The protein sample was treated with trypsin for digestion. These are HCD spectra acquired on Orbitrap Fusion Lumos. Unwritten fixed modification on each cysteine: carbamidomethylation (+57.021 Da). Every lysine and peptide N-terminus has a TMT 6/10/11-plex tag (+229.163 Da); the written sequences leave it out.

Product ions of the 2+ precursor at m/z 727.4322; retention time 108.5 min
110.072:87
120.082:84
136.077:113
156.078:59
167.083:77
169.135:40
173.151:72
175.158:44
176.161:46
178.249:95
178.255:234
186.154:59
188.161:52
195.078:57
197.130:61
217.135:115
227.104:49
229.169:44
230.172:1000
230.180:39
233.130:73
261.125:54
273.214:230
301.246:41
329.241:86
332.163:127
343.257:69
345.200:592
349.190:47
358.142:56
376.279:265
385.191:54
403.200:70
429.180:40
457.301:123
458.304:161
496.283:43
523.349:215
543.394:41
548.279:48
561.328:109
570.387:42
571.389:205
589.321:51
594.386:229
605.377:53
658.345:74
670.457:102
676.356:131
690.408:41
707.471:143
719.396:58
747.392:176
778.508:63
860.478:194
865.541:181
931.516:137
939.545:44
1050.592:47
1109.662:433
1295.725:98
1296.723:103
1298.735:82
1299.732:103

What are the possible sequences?
DPFSALAFK
Conf.: 99%

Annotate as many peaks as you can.
120.082,imm. F
230.172,intact tag
332.163,internal PFS
345.200,b1
376.279,y1
403.200,internal PFSA
523.349,y2
561.328,a3
589.321,b3
594.386,y3
658.345,b4-H2O
676.356,b4
707.471,y4
719.396,a5
747.392,b5
778.508,y5
860.478,b6
865.541,y6
931.516,b7
1109.662,y8

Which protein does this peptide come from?
Elongation factor G (fusA, B8G1W3), residues 306 to 314.

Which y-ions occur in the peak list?
y1, y2, y3, y4, y5, y6 and y8.

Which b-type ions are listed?
b1, b3, b4, b5, b6 and b7.